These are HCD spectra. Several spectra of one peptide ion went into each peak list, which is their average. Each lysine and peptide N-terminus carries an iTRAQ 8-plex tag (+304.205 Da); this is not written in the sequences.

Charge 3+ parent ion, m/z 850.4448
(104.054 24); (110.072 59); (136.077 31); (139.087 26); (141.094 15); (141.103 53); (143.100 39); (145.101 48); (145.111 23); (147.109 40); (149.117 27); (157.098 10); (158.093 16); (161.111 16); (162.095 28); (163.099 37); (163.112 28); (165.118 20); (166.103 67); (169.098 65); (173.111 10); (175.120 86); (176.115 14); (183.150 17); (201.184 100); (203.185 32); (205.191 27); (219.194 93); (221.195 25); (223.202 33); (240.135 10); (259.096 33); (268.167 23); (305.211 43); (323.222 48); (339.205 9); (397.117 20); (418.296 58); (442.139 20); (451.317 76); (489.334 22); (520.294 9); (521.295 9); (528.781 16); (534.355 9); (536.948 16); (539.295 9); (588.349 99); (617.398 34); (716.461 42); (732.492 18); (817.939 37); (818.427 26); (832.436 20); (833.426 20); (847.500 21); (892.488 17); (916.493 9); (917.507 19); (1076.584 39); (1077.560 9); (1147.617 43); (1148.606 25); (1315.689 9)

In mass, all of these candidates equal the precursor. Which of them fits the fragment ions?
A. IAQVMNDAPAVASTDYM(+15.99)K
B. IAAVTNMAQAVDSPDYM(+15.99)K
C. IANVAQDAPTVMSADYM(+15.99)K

The peptide is IAQVMNDAPAVASTDYM(+15.99)K (A). Matched ions (b and y): 9 for A, 4 for B and 3 for C.

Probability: 99%
Explained peaks: [(451.317, "y1+"), (418.296, "b1+"), (305.211, "intact tag"), (1147.617, "b8+"), (716.461, "b4+"), (1076.584, "b7+"), (617.398, "b3+"), (136.077, "imm Y"), (1148.606, "b8+ isotope"), (104.054, "imm M"), (489.334, "b2+"), (847.500, "b5+"), (534.355, "y2-CH4SO+"), (1315.689, "b10+")]